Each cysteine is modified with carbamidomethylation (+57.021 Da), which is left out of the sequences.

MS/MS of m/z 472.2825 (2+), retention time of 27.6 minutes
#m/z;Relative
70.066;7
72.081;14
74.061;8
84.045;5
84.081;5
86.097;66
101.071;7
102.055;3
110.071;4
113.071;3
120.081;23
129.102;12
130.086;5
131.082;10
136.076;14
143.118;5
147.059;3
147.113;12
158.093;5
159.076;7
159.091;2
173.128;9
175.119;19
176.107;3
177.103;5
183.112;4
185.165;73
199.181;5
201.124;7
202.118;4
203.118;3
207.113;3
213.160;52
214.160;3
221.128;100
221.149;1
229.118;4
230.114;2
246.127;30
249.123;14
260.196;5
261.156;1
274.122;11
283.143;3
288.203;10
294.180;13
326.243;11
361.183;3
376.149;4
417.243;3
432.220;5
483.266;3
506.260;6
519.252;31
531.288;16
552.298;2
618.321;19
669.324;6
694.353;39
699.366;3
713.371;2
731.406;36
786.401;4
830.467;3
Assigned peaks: [(175.119, "y1 +R"), (361.183, "y3 +AD"), (432.220, "y4 +A"), (519.252, "y5 +S"), (618.321, "y6 +V"), (731.406, "y7 +L"), (830.467, "y8 +V"), (213.160, "b2 +IV"), (326.243, "b3 +L"), (158.093, "y1-NH3"), (185.165, "a2"), (131.082, "SA-CO internal"), (159.076, "SA internal"), (230.114, "SAA internal"), (72.081, "immonium V"), (86.097, "immonium L/I")]
Leading candidate: IVLVSAADR
Match confidence: 0.99
Other candidates: none found
Monoisotopic mass: 942.5498 Da
Bond coverage: 7 of 8
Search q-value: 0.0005
From protein: Uncharacterized protein (PSYICH_LOCUS5490, A0A9P0G9A7)
Species: Psylliodes chrysocephalus

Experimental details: Species sampled: Psylliodes chrysocephalus. Sample conditions: material: whole body, adult females (pool of 4). Proteolytic enzyme: trypsin. Setup: Q Exactive, HCD.